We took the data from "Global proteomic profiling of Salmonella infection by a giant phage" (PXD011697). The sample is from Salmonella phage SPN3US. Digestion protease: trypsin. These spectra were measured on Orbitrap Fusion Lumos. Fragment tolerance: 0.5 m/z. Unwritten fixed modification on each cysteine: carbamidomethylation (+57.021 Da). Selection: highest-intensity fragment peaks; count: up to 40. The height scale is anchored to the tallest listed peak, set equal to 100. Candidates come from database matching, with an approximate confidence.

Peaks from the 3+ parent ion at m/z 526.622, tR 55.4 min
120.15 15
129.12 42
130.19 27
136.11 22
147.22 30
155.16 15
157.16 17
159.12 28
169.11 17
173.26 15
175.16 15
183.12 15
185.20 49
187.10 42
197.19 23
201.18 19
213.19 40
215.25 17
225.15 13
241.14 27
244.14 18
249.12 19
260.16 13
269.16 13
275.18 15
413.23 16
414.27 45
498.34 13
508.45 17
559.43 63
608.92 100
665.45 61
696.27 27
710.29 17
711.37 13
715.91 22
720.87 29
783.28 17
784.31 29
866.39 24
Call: M(ox)TLVTRPWYPGLK
Reliability: 99%
Theoretical neutral mass: 1576.8436 Da
Matched peaks: a1 (120.15), y1-H2O (129.12), immonium Y (136.11), y1 (147.22), immonium W (159.12), b2 (249.12), y2 (260.16), y4 (414.27), y9^2+ (559.43), y10^2+ (608.92), y11^2+ (665.45), y12^2+ (715.91)